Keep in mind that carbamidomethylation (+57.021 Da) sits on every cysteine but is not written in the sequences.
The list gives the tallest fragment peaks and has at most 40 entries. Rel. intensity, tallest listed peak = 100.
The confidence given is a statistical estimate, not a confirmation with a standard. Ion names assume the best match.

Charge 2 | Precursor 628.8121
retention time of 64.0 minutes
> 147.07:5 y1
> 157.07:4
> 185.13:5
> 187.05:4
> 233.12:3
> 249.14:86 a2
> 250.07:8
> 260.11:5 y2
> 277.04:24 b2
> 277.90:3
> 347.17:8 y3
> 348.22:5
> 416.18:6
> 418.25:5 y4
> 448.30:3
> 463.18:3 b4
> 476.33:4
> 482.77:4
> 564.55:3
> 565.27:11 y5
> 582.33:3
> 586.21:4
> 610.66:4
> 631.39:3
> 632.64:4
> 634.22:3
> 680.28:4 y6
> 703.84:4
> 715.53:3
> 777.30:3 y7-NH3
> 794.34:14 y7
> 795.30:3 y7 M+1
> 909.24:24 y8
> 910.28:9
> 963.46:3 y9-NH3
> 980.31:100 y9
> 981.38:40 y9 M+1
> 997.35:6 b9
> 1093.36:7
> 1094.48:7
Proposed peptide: YLADNDFASLK (prob. 0.99)
PTMs: none; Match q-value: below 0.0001; From protein: Coenzyme F420:L-glutamate ligase-like domain-containing protein (HMPREF0389_00472, D6GSB5); Position in protein: 320-330

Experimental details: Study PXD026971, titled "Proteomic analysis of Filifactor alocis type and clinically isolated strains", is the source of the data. Biological source: Filifactor alocis. Experimental condition: material: cells; medium: fastidious anaerobe agar; time: 3 days; extract: tryptic digest (PreOmics iST). Digestion enzyme: trypsin. Instrument used: Orbitrap Fusion. Fragmentation used: HCD. Low-resolution MS/MS; allow 0.5 m/z on fragment masses.